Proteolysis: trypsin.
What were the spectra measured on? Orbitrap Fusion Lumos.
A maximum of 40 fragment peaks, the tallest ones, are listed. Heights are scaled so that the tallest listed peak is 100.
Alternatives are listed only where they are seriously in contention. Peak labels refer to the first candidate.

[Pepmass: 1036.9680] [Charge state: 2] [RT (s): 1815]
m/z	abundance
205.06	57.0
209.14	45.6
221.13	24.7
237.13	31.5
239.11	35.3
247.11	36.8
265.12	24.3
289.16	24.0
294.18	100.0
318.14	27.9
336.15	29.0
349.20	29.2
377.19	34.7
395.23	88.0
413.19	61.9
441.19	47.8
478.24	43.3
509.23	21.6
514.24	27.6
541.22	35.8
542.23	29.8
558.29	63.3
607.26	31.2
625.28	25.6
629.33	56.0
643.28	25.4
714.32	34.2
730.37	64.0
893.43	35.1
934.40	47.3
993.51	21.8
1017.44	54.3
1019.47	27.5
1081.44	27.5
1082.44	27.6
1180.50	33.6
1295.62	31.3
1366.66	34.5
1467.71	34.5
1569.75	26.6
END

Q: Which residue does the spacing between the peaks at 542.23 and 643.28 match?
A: Measured gap 101.05 versus residue mass 101.05: a match to threonine (T).

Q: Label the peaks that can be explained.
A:
- 294.18: y2 +FK
- 395.23: y3 +T
- 558.29: y4 +Y
- 629.33: y5 +A
- 730.37: y6 +T
- 893.43: y7 +Y
- 205.06: b2 +GM(ox)
- 441.19: b4 +VH
- 542.23: b5 +T
- 643.28: b6 +T
- 714.32: b7 +A
- 934.40: b9 +GY
- 1081.44: b10 +M(ox)
- 541.22: b10^2
- 1180.50: b11 +V
- 1295.62: y11-CH4SO
- 1366.66: y12-CH4SO
- 1467.71: y13-CH4SO
- 377.19: b4-CH4SO
- 478.24: b5-CH4SO
- 625.28: b6-H2O
- 1017.44: b10-CH4SO
- 413.19: a4
- 514.24: a5
- 209.14: internal VH-CO
- 237.13: internal VH
- 239.11: internal HT
- 247.11: internal M(ox)V
- 265.12: internal YT
- 318.14: internal YTA-H2O
- 336.15: internal YTA
- 1082.44: b10 iso1

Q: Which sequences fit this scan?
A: GM(ox)VHTTAGYM(ox)VYTAYTFK (99%)

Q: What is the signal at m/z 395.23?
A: The peak at m/z 395.23 is the ion y3, which here means the last 3 residues (TFK), charge 1+.